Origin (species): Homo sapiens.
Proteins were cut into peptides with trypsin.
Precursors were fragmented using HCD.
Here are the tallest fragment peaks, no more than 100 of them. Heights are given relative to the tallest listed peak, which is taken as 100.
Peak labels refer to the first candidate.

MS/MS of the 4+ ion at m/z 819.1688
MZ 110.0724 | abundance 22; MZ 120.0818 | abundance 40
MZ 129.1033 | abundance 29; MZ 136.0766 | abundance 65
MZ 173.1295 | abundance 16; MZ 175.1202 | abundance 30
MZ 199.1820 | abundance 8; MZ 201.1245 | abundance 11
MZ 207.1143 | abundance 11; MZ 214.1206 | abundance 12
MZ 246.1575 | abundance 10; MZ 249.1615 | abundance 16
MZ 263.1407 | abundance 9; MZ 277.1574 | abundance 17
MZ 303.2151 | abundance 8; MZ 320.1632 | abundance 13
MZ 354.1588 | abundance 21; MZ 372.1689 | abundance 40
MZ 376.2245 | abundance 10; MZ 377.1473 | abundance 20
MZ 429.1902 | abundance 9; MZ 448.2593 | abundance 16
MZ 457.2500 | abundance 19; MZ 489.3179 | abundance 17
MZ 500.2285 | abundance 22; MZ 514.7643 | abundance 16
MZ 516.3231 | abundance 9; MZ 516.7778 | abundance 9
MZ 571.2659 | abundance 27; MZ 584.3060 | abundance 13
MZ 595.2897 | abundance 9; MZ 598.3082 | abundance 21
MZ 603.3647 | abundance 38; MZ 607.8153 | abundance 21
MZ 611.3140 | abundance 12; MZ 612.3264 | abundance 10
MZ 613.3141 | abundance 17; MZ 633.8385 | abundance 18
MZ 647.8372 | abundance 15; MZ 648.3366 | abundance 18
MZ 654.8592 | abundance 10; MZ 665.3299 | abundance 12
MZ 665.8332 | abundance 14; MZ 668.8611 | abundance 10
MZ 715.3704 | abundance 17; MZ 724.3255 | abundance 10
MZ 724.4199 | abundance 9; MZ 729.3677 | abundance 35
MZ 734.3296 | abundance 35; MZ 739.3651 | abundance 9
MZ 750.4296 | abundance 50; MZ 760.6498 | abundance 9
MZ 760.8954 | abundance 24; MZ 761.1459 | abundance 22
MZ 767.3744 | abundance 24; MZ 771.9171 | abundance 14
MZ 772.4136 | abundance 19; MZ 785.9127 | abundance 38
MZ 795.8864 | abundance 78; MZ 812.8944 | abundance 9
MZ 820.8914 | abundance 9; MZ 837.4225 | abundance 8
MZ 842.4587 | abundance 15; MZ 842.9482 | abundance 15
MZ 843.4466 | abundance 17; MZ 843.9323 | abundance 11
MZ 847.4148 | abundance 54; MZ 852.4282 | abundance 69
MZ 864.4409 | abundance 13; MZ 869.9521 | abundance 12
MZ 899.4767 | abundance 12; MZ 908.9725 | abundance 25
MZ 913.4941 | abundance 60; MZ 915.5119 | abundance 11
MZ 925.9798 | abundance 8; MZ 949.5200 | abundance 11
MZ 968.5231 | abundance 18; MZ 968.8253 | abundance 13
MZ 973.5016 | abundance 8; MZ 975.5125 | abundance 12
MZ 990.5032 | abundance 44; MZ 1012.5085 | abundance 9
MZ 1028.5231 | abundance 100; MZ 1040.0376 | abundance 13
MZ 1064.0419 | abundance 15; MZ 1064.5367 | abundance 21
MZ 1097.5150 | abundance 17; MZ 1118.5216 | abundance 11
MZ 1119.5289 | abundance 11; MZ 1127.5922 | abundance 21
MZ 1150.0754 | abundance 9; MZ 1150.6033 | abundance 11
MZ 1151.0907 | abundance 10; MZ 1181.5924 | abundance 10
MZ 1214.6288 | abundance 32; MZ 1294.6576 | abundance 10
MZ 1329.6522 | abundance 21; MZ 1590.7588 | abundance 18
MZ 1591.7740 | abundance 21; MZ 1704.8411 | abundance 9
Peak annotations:
175.12: y1
303.22: y2
489.32: y4
603.36: y5
750.43: y6
913.49: y7
457.25: y7(2+)
1028.52: y8
514.76: y8(2+)
1127.59: y9
1214.63: y10
607.82: y10(2+)
1329.65: y11
665.33: y11(2+)
767.37: y13(2+)
1590.76: y14
795.89: y14(2+)
852.43: y15(2+)
908.97: y16(2+)
990.50: y17(2+)
1040.04: y18(2+)
1150.08: y20(2+)
760.65: y27(4+)
372.17: b3
429.19: b4
500.23: b5
571.27: b6
734.33: b7
847.41: b8
975.51: b9
598.31: b11(2+)
1294.66: b12
647.84: b12(2+)
729.37: b13(2+)
785.91: b14(2+)
842.46: b15(2+)
899.48: b17(2+)
354.16: b3-H2O
207.11: a2
249.16: int YL-CO
263.14: int YV
277.16: int YL
320.16: int GYV
376.22: int VYI
377.15: int GGFD
448.26: int KGYV
110.07: immonium H
120.08: immonium F
136.08: immonium Y
648.34: b12(2+) iso1
665.83: y11(2+) iso1
760.90: y27(4+) iso1
761.15: y27(4+) iso2
1591.77: y14 iso1
Candidates, best first: {"AYHGAAYLKGYVYIIGGFDSVDYFNSVKR": "99%"}
Mods: none | Formula: C155H221N37O42 | Calculated monoisotopic mass: 3272.6295 Da | Neutral mass: 3272.646 Da